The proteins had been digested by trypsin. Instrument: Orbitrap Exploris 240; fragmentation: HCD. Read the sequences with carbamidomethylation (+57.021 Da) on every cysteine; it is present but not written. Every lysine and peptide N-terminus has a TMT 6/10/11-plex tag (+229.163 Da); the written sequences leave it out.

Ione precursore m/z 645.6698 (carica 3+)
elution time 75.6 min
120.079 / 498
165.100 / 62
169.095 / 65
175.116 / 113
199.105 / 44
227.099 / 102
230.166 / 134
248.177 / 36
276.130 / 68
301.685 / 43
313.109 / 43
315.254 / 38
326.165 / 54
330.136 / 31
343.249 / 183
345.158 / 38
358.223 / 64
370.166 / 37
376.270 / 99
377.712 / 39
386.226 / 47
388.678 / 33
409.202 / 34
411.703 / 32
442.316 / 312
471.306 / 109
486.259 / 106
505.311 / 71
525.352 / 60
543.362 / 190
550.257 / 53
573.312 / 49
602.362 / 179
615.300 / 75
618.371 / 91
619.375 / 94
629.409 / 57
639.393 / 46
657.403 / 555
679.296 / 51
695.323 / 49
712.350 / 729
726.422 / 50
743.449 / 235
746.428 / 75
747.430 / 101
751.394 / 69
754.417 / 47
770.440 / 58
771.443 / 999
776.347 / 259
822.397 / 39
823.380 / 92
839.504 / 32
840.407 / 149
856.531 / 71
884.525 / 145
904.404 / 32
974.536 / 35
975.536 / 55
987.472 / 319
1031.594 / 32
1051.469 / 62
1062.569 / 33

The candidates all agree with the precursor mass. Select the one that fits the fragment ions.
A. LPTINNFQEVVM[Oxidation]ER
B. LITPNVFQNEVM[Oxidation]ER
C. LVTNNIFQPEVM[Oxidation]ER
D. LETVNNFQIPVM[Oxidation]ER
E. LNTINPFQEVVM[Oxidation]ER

C (LVTNNIFQPEVM[Oxidation]ER).

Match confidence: 99%
Fragment assignments:
771.44 b5
712.35 y6-CH4SO
657.40 b4
120.08 imm. F
987.47 y8-CH4SO
442.32 b2
776.35 y6
743.45 a5
543.36 b3
343.25 b1
840.41 y7-CH4SO
884.53 b6
230.17 cleaved tag
175.12 y1
486.26 y4-CH4SO
227.10 int. PE
615.30 y5-CH4SO
856.53 a6
276.13 int. FQ
1051.47 y8
525.35 b3-H2O
629.41 a4
326.17 int. PEV
550.26 y4
679.30 y5
754.42 b5-NH3
639.39 b4-H2O
199.11 int. PE-CO
315.25 a1
388.68 y6^2+
1031.59 b7
904.40 y7
330.14 int. TNN
Probably mixed in: QLFQLDSPATPEK/3 at m/z 644.69, with y1 376.27, b2 471.31, y2 505.31, y3 602.36, b3 618.37, b4 746.43, b6 974.54